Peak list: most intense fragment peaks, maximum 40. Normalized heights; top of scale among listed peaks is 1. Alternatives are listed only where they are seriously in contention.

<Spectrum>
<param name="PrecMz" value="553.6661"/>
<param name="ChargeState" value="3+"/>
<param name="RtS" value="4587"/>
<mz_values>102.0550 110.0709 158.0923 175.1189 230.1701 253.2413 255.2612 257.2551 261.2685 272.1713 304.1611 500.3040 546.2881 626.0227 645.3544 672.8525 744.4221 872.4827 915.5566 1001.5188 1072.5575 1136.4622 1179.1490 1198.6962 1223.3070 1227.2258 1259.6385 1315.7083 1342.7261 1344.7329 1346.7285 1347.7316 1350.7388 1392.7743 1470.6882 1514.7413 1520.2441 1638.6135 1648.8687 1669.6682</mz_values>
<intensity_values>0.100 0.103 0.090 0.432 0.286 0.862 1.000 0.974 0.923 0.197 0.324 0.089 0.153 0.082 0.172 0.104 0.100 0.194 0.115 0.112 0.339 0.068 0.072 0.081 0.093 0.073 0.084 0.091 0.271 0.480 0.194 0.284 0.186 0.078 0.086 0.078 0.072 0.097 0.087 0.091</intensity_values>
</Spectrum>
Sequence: (tmt)-K(tmt)AEQVVLEER
ID confidence: 99%
Precursor error: -0.2 ppm
Backbone bonds with an ion: 8 of 9
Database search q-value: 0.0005
Observed mass: 1657.976 Da
Order taken from the database: L7-E8
Assignments:
175.1189	y1 +R
304.1611	y2 +E
546.2881	y4 +LE
645.3544	y5 +V
744.4221	y6 +V
872.4827	y7 +Q
1001.5188	y8 +E
1072.5575	y9 +A
915.5566	b4
158.0923	y1-17
102.0550	imm. E
230.1701	tag ion

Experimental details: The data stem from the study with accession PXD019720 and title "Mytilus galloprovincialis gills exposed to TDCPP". The specimen is from Mytilus galloprovincialis. Experimental condition: run type: fraction series; material: gills; mixed conditions: control, solvent control (acetone) and TDCPP 10 µg/L at 7 and 28 days; extract: high pH reversed-phase peptide fraction; fraction: fraction 3. Proteins were subjected to digestion with trypsin. Tandem mass spectra were obtained on LTQ Orbitrap Elite.